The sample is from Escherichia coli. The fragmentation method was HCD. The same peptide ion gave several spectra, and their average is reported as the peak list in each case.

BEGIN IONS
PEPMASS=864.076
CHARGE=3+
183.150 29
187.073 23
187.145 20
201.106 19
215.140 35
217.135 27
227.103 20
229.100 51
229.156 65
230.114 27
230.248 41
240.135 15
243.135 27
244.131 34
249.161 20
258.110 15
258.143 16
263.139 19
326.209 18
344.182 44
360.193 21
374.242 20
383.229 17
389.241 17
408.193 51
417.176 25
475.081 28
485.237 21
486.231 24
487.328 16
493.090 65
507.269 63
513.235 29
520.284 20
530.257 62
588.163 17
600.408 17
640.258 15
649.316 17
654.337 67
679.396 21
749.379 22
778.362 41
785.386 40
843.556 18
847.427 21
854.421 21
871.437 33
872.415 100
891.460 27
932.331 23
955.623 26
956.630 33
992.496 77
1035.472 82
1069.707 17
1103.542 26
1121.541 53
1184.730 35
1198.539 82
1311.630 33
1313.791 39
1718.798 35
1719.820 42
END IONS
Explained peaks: 507.27 y4 | 654.34 y5 | 785.39 y6 | 1035.47 y8 | 1198.54 y9 | 1311.63 y10 | 872.42 b8 | 1718.80 b14 | 513.24 b5-18 | 854.42 b8-18 | 408.19 int. PFY | 749.38 int. PMIPFY | 1719.82 b14 isotope
Proposed sequence: STNN(+0.98)LPMIPFYIYYSMFGFQR
Match confidence: possible
Not ruled out: STN(+0.98)NLPMIPFYIYYSMFGFQR (unlikely)
Protein: Pyruvate dehydrogenase E1 component (aceE, P0AFG8)
Protein's organism: Escherichia coli